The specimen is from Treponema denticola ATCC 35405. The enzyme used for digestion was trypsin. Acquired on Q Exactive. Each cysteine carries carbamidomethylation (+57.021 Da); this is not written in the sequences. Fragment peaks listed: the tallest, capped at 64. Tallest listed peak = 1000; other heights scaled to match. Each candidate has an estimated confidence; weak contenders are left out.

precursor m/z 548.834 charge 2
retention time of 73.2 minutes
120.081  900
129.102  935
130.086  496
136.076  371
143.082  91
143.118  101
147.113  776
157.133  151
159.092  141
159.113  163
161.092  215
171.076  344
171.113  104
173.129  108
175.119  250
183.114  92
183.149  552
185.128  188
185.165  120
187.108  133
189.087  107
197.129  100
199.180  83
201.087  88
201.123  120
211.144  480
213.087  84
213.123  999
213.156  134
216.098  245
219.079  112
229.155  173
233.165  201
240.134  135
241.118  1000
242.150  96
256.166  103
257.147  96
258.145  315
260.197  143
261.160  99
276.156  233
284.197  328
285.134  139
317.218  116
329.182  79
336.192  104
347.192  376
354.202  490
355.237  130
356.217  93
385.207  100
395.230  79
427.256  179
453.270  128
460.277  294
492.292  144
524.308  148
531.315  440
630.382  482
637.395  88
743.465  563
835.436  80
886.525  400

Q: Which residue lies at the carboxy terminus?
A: Lysine, K.

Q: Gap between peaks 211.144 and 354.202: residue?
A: A difference of 143.058 is observed; it matches glutamate (E) with methylation, residue mass 143.058.

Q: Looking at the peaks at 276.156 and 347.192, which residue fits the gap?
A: The match is alanine (A): gap 71.036, residue mass 71.037.

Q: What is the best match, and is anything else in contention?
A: LPE[Methyl]IVALAEK
ID confidence: 0.90

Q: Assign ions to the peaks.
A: y1-H2O (129.102) | y1-NH3 (130.086) | y1 (147.113) | a2 (183.149) | b2 (211.144) | internal ALA (256.166) | y2-H2O (258.145) | y2 (276.156) | internal IVA (284.197) | y3-H2O (329.182) | b3-H2O (336.192) | y3 (347.192) | b3 (354.202) | internal E[Methyl]IV (356.217) | internal ALAE (385.207) | internal E[Methyl]IVA (427.256) | internal PE[Methyl]IV (453.270) | y4 (460.277) | y9²⁺ (492.292) | internal PE[Methyl]IVA (524.308) | y5 (531.315) | y6 (630.382) | b6 (637.395) | y7 (743.465) | y8 (886.525)

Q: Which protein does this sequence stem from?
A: 8-amino-7-oxononanoate synthase (TDE_2194, Q73KM3), residues 192 to 201.

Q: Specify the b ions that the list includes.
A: b2, b3 and b6.

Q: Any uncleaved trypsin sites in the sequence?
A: Missed cleavages: none.